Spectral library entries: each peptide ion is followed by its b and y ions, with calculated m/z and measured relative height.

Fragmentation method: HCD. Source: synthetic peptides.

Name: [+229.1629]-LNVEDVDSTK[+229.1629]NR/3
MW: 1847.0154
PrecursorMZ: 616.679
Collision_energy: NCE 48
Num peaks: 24
175.119 65 y1
289.162 12 y2
323.714 2 y3^2+
343.254 66 b1
374.237 3 y4^2+
417.753 43 y5^2+
457.297 100 b2
475.267 3 y6^2+
524.801 10 y7^2+
556.366 27 b3
582.315 2 y8^2+
646.420 2 y3
685.408 14 b4
696.370 1 y10^2+
747.467 2 y4
800.435 37 b5
834.500 12 y5
899.504 2 b6
949.526 4 y6
1014.531 6 b7
1048.595 4 y7
1101.562 1 b8
1163.622 2 y8
1292.664 2 y9

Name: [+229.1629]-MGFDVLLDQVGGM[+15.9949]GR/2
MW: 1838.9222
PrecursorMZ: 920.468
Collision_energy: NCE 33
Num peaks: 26
175.119 12 y1
232.140 16 y2
361.211 44 b1
379.176 1 y3
418.232 18 b2
436.197 2 y4
493.219 7 y5
565.301 17 b3
592.287 3 y6
680.328 100 b4
720.346 39 y7
779.396 28 b5
835.373 7 y8
892.480 35 b6
948.457 6 y9
1005.564 16 b7
1061.541 5 y10
1120.591 50 b8
1160.609 12 y11
1248.650 8 b9
1275.636 3 y12
1347.718 6 b10
1404.740 3 b11
1422.705 1 y13
1461.761 2 b12
1479.726 3 y14

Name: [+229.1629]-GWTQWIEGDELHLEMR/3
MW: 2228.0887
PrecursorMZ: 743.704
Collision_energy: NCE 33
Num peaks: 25
175.119 11 y1
287.192 2 b1
306.159 19 y2
343.176 12 y5^2+
399.718 2 y6^2+
435.202 11 y3
473.271 10 b2
548.286 20 y4
550.264 4 y9^2+
574.319 21 b3
614.785 6 y10^2+
685.345 25 y5
702.377 100 b4
798.429 13 y6
888.457 48 b5
927.472 15 y7
1001.541 10 b6
1042.499 6 y8
1099.520 38 y9
1130.583 5 b7
1228.563 42 y10
1302.632 4 b9
1341.647 9 y11
1431.674 2 b10
1544.758 2 b11

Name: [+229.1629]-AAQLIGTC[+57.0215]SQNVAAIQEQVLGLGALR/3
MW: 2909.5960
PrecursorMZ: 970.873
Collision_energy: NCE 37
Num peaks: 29
175.119 34 y1
288.203 10 y2
301.207 7 b1
359.240 6 y3
372.244 13 b2
416.262 31 y4
500.303 44 b3
529.346 11 y5
586.367 54 y6
613.387 81 b4
699.451 39 y7
726.471 100 b5
783.493 29 b6
798.520 15 y8
884.540 37 b7
926.578 24 y9
1044.571 18 b8
1055.621 29 y10
1131.603 14 b9
1149.615 7 y22^2+
1183.679 39 y11
1259.661 10 b10
1296.763 27 y12
1367.801 23 y13
1373.704 12 b11
1438.838 37 y14
1472.773 6 b12
1614.847 5 b14
1651.949 4 y16

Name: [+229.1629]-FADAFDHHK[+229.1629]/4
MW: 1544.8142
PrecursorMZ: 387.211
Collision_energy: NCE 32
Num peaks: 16
217.469 1 y3^3+
257.171 48 y2^2+
304.835 3 y5^3+
325.700 67 y3^2+
376.276 91 y1
377.239 90 b1
383.214 31 y4^2+
448.276 81 b2
456.748 35 y5^2+
492.267 23 y6^2+
513.335 86 y2
549.780 12 y7^2+
563.303 100 b3
634.340 12 b4
650.394 10 y3
765.421 2 y4